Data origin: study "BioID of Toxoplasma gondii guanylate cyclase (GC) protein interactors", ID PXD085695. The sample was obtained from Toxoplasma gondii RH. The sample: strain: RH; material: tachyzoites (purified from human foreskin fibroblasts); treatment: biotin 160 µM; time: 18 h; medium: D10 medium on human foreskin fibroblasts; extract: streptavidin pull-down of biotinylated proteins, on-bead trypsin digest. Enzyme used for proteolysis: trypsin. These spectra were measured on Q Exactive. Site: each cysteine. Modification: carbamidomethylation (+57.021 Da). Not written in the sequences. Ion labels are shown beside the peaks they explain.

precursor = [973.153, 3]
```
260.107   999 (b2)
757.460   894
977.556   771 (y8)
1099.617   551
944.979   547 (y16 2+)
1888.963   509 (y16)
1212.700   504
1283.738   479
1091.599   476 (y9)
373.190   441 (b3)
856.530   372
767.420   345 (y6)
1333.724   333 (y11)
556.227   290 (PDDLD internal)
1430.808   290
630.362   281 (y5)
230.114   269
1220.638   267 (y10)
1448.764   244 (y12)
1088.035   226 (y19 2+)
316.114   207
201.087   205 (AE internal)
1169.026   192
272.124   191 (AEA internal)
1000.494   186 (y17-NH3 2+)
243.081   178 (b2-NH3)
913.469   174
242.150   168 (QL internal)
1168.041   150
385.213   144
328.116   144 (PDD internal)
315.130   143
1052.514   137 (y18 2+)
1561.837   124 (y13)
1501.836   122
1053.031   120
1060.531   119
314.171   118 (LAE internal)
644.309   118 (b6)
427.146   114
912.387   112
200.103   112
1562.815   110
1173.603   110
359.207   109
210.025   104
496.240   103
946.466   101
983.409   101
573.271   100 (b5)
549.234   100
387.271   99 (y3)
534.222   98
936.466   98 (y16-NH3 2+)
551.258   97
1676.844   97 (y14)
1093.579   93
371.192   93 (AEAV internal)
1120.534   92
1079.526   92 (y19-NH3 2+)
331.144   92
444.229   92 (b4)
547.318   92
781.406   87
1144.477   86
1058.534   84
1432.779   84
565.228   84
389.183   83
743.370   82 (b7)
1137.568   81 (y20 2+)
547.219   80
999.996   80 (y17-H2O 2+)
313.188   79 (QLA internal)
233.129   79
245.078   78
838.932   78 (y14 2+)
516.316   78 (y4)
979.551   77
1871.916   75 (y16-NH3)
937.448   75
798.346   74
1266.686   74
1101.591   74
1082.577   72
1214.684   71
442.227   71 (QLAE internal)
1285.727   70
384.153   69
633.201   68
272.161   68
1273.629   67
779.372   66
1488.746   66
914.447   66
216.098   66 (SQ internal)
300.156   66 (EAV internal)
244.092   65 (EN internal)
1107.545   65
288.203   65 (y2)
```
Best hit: MQLAEAVASQPDDLDLENPLHNEVLR (very strong, 99%)
Mods: none
Share of listed intensity explained: 52%
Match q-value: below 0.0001
Source protein: Exportin 7, putative (BN1205_053090, B9PYV2)
Order not shown by the fragments: M1-Q2, S9-Q10, P11-D12, P19-L20, L25-R26